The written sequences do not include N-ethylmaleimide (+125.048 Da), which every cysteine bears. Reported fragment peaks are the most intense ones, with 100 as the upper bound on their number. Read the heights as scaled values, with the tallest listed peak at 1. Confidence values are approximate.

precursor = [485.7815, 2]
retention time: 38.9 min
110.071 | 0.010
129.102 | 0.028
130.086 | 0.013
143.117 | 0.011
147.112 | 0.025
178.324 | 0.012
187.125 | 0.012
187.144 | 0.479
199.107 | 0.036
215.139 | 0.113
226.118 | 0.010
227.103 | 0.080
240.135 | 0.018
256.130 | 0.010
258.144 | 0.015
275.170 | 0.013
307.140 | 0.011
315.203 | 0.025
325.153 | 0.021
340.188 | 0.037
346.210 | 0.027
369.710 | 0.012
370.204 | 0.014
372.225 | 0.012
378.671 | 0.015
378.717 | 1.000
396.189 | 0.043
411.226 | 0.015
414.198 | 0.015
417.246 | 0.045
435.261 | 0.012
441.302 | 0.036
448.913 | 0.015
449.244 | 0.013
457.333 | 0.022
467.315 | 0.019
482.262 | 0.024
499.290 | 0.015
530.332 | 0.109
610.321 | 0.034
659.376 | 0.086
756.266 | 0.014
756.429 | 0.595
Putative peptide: TLPEIAAQK
Confidence: almost certain
Molecular formula: C43H75N11O14 | Monoisotopic mass: 969.5495 Da | Precursor error: -1.1 ppm | Share of listed intensity explained: 89% | Bond coverage: 8 of 8 | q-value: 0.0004 | Neutral mass: 969.548 Da | Order not shown by the fragments: none
Peak identities: y1-H2O (129.102) | y1-NH3 (130.086) | y1 (147.112) | a2 (187.144) | int(PE-CO) (199.107) | b2 (215.139) | int(PE) (227.103) | y2-NH3 (258.144) | y2 (275.170) | int(LPE) (340.188) | y3 (346.210) | y7-H2O++ (369.710) | y7-NH3++ (370.204) | y7++ (378.717) | int(PEIA) (411.226) | y4 (417.246) | y8++ (435.261) | int(PEIAA) (482.262) | y5 (530.332) | int(PEIAAQ) (610.321) | y6 (659.376) | y7 (756.429)

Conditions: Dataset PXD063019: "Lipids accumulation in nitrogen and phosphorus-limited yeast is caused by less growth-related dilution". Species in the dataset: Yarrowia lipolytica and Rhodotorula toruloides. Experimental condition: strain: IFO0880; material: cells; method: label-free data-dependent acquisition, Orbitrap Fusion Lumos. Digest: trypsin. Spectra were acquired by HCD fragmentation.